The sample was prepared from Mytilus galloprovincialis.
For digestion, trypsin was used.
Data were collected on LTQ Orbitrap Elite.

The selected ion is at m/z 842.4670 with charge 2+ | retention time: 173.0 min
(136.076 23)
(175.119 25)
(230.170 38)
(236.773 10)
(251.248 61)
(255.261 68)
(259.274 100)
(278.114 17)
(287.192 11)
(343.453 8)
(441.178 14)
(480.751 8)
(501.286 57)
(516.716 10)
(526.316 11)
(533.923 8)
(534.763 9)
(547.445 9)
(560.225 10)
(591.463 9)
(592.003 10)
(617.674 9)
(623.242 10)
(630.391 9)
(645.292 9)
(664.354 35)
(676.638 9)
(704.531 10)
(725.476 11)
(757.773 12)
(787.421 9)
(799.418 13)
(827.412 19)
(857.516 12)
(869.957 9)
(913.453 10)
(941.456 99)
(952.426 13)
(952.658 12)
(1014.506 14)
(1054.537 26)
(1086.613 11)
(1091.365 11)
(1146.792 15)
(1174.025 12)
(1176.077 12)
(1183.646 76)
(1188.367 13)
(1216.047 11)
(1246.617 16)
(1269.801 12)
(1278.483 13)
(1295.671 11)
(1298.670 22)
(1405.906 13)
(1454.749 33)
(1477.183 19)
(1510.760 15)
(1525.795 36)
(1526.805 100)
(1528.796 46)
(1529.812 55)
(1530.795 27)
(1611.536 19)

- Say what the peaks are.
  imm Y: 136.076
y1: 175.119
tag ion: 230.170
b1: 287.192
int. YYN: 441.178
b3: 501.286
y5: 630.391
b4: 664.354
a5: 799.418
b5: 827.412
y7: 857.516
b6: 941.456
b7: 1054.537
y9: 1183.646
b9: 1295.671
y10: 1298.670

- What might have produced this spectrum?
  (tmt)-GVDYYNILQLTR
Confidence in the match: high, 99%
Not ruled out: none

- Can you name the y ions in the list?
  y1, y5, y7, y9 and y10.

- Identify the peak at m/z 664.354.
  Peak m/z 664.354 -> b4: the first 4 residues (GVDY), charge 1+.

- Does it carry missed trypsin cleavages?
  No missed sites.

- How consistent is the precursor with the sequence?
  m/z (calc) = 842.4670; error = 0.0 ppm.